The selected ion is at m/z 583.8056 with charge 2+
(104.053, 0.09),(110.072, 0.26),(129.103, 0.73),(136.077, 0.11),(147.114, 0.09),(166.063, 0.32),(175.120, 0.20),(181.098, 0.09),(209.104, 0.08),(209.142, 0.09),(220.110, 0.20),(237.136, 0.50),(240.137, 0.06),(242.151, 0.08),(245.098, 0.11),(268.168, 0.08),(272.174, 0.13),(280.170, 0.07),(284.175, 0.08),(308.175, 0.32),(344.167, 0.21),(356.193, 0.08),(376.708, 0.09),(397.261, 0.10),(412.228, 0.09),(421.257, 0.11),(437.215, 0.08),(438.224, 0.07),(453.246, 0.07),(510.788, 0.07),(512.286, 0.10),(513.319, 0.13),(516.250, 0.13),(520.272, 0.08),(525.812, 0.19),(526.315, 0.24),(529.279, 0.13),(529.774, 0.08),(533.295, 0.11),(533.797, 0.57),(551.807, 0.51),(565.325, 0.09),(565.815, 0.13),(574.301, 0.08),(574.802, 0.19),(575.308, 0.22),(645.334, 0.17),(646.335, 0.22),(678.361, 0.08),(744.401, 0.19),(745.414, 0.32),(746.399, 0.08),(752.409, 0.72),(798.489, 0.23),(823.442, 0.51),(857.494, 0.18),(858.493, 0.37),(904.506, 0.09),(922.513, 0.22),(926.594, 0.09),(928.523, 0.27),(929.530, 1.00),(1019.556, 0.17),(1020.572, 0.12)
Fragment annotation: 104.053 = imm M, 110.072 = imm H, 175.120 = y1, 181.098 = b2-CH4SO, 245.098 = b2, 268.168 = internal PVA, 280.170 = b3-CH4SO, 344.167 = b3, 376.708 = y6++, 412.228 = y7++, 437.215 = b8-H2O++, 453.246 = y8-NH3++, 526.315 = y4, 551.807 = prec-CH4SO++, 574.802 = prec-H2O++, 575.308 = prec-H2O++ M+1, 752.409 = y6, 823.442 = y7, 904.506 = y8-H2O, 922.513 = y8, 1019.556 = y9
First choice: M(+15.99)PVAPEHLTR, 99%
Chemical formula: C50H83N15O15S
Intensity explained: 34%
Bond coverage: 6 of 9
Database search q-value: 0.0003
From protein: ATPase involved in chromosome partitioning (DEACI_0310, A0A8S0W5B9)
Species: Acididesulfobacillus acetoxydans
Likely interfering peptide: VHALVNGTPTR (2+, m/z 582.83): 237.136 = b2, 308.175 = b3, 421.257 = b4, 645.334 = y6, 744.401 = y7, 857.494 = y8, 928.523 = y9

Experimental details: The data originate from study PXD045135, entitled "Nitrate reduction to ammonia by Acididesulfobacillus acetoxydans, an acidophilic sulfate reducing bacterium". The sample was taken from Acididesulfobacillus acetoxydans. Experimental condition: strain: DSM 29876; material: cells; medium: anoxic basal medium with glycerol and yeast extract; time: mid-exponential phase; treatment: sulfate as electron acceptor (20 mM sulfate). Proteins were digested with trypsin. Peptides were fragmented with HCD and the spectra were recorded on Orbitrap Exploris 480.